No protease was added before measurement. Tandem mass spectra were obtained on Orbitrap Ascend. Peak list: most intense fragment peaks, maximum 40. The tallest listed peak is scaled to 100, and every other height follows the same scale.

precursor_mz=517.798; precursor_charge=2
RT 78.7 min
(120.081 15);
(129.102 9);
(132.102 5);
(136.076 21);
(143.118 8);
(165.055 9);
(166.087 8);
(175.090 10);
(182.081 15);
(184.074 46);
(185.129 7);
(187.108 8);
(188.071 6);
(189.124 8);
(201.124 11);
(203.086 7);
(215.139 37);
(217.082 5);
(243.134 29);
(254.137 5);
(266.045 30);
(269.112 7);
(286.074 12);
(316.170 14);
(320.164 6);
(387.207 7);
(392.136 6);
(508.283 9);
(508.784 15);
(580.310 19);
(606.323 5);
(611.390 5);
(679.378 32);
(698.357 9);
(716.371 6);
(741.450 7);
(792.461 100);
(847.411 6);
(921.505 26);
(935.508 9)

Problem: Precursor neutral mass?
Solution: Evaluating 2 × (m/z − 1.00728) gives 1033.581 Da.

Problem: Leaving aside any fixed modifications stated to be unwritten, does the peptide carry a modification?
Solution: Modifications to report: none.

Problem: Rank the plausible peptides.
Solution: IEIVIREY
How sure: probable

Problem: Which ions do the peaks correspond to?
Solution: imm Y (136.08); y1 (182.08); a2 (215.14); b2 (243.13); y4 (580.31); y5 (679.38); y6 (792.46); y7 (921.51)

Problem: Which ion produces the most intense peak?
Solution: m/z 792.461 = y6; the last 6 residues (IVIREY), charge 1+.

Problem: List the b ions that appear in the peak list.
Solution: b2.